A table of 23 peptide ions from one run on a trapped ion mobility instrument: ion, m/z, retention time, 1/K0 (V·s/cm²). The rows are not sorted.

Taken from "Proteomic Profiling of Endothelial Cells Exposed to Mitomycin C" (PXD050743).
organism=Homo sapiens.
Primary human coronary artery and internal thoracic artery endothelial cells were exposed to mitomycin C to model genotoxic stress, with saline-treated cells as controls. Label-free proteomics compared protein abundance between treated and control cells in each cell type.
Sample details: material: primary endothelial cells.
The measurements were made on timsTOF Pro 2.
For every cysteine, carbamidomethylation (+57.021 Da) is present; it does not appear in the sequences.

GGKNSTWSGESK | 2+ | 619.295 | 6.2 min | 0.898
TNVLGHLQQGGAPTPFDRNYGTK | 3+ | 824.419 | 30.3 min | 0.952
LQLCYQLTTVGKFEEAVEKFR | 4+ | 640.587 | 55.5 min | 0.884
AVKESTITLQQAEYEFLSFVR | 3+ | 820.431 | 61.4 min | 1.019
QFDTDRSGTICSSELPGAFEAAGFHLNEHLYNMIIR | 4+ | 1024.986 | 58.1 min | 1.158
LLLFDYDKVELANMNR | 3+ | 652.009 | 52.3 min | 0.893
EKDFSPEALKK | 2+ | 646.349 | 12.1 min | 0.932
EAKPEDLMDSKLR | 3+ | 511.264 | 17.2 min | 0.823
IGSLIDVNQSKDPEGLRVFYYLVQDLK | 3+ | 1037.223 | 61.5 min | 1.226
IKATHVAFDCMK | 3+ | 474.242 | 15.8 min | 0.781
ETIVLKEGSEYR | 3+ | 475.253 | 16.9 min | 0.771
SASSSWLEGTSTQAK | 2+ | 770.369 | 20.4 min | 0.998
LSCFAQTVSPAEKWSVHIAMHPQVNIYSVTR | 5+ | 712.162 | 49.0 min | 0.975
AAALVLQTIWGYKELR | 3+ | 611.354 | 53.8 min | 0.865
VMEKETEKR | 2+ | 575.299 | 5.1 min | 0.855
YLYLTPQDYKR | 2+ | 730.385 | 25.6 min | 1.017
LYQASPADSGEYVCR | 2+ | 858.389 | 18.6 min | 1.048
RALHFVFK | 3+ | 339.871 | 19.6 min | 0.713
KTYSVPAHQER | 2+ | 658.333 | 6.9 min | 0.930
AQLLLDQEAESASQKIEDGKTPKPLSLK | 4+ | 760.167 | 39.6 min | 1.003
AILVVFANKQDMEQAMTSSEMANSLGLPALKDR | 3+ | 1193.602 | 56.9 min | 1.286
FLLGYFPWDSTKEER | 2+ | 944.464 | 55.1 min | 1.187
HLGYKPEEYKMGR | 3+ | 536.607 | 11.9 min | 0.842